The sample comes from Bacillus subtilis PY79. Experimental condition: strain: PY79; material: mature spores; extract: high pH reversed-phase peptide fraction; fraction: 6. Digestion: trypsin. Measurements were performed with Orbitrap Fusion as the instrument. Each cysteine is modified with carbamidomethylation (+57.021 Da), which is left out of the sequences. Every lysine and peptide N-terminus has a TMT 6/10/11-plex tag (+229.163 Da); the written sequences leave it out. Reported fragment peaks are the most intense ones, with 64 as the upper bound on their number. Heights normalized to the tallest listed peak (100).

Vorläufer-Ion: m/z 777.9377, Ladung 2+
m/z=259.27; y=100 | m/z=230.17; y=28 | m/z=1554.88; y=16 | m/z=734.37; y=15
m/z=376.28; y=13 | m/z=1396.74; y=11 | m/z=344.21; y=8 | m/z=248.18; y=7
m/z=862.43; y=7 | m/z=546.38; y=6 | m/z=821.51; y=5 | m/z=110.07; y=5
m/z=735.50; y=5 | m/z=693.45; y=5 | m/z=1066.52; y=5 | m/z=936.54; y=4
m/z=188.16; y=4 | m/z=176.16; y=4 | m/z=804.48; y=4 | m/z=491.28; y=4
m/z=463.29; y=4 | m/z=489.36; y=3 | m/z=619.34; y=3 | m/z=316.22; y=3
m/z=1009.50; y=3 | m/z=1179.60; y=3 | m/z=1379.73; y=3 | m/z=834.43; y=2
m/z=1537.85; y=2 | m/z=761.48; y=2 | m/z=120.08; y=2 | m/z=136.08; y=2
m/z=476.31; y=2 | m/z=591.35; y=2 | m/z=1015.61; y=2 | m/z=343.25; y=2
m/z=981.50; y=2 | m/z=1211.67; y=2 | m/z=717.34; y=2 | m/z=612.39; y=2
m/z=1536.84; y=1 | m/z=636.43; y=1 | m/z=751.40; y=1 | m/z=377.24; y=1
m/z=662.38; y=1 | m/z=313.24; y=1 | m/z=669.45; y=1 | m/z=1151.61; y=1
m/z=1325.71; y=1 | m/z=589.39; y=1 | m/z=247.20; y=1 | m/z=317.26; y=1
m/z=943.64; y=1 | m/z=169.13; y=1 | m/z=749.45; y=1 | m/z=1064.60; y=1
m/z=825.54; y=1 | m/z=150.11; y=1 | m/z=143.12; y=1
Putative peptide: NFQDQFGLK
Est. probability: 0.99
Theoretical neutral mass: 1553.8608 Da; Precursor mass error: +0.0 ppm; Explained intensity: 47%; Taxon: Bacillus subtilis; Observed mass: 1553.861 Da
Marked peaks: 230.17 tag ion, 1554.88 precursor, 734.37 b4, 376.28 y1, 344.21 b1, 862.43 b5, 546.38 y3, 821.51 y5, 693.45 y4, 1066.52 b7, 936.54 y6, 804.48 y5-NH3, 491.28 b2, 463.29 a2, 489.36 y2, 619.34 b3, 316.22 a1, 1009.50 b6, 1179.60 b8, 834.43 a5, 120.08 imm F, 591.35 a3, 981.50 a6, 1211.67 y8, 717.34 b4-NH3, 1151.61 a8, 1064.60 y7